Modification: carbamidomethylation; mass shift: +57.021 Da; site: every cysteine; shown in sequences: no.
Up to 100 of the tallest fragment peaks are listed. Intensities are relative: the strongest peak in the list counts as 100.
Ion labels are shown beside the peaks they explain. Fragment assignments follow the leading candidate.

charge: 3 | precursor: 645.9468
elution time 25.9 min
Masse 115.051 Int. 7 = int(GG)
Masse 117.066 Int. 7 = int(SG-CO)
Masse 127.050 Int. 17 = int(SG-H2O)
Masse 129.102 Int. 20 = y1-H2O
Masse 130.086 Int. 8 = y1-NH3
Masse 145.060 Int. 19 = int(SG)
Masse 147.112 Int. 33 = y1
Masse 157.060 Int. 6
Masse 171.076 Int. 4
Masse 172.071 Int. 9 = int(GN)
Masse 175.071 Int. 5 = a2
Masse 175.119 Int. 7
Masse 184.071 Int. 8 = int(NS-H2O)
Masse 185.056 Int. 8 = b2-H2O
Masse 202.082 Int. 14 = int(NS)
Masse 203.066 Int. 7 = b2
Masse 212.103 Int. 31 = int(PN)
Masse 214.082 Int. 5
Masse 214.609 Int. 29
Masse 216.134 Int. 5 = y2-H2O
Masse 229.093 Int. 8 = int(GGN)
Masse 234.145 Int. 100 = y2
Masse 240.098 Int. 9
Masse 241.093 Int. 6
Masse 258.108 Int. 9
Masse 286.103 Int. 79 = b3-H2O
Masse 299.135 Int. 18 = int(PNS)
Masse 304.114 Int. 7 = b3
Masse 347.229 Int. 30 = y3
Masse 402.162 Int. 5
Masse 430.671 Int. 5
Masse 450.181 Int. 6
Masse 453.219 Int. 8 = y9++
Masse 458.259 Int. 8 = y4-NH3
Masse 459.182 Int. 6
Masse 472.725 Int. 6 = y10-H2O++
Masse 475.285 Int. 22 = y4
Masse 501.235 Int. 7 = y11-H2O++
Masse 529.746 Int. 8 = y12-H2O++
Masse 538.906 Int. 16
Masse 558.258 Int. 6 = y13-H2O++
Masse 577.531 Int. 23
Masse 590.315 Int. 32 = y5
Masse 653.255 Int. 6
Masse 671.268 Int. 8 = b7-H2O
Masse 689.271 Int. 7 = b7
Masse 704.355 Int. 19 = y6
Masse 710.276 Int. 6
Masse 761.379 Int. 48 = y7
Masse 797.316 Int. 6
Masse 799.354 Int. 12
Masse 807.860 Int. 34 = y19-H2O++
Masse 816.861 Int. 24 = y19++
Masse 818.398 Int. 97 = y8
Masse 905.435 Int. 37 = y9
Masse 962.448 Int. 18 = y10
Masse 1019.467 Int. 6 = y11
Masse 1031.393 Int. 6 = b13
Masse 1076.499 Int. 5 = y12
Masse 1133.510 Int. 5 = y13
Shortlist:
#1 N(deam)STPNSSGGGGGGSGGNDQLSK: probable, 95%
Modified residues: deamidation on N1
Formula: C73H118N26O36
Monoisotopic mass: 1934.8202 Da
Precursor error: -0.8 ppm
Source protein: RNA-binding motif, single-stranded-interacting protein 2 (Rbms2, Q8VC70)
Position in protein: 36-57
Residues the ladder does not order: N1-S2, P4-S7

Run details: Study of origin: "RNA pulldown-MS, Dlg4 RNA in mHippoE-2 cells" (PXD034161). Sample source (organism): Mus musculus. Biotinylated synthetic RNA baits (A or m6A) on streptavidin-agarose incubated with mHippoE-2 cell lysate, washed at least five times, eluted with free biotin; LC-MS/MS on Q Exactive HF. Recorded for this sample: strain: mHippoE-2; material: hippocampal cell line lysate; extract: RNA pulldown, streptavidin-agarose, biotin elution. The proteins were cleaved with trypsin. Instrument | Q Exactive HF.